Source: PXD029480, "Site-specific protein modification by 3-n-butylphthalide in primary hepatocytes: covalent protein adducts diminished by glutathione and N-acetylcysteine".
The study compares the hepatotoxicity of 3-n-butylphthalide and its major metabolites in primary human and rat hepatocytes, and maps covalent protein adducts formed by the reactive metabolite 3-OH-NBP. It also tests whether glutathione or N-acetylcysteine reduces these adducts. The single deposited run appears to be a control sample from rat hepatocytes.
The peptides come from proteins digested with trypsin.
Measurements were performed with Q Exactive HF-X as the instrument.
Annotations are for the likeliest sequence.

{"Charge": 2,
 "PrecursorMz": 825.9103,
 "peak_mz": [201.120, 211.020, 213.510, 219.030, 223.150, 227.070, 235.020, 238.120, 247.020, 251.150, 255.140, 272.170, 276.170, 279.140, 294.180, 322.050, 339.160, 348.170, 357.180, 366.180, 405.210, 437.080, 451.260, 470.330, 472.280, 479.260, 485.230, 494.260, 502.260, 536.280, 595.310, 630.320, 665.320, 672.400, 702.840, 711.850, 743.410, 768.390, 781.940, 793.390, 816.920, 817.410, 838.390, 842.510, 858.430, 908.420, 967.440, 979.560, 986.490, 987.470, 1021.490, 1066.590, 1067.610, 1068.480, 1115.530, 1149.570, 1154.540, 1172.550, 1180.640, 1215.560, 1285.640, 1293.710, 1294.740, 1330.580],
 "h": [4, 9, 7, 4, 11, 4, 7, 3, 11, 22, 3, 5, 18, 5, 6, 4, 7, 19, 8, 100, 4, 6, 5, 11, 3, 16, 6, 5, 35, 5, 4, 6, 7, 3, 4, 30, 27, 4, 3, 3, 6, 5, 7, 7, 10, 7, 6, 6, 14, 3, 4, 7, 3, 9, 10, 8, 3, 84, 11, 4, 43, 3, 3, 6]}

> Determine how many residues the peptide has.
Residues: 14.

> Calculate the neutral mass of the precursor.
It comes to 1649.806 Da, via (m/z − 1.00728) × 2.

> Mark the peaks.
201.120 = a2; 251.150 = internal-LH; 276.170 = y2; 348.170 = b3-H2O; 366.180 = b3; 405.210 = y3; 479.260 = b4; 485.230 = y4-NH3; 502.260 = y4; 536.280 = b5; 630.320 = y5; 665.320 = b6; 702.840 = y12-H2O²⁺; 711.850 = y12²⁺; 743.410 = y6; 768.390 = y13²⁺; 793.390 = b7; 817.410 = p-NH3²⁺; 858.430 = y7; 908.420 = b8; 986.490 = y8; 1021.490 = b9; 1115.530 = y9; 1149.570 = b10; 1154.540 = y10-H2O; 1172.550 = y10; 1285.640 = y11

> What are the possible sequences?
* DLHLGEQDLQPETR: 0.99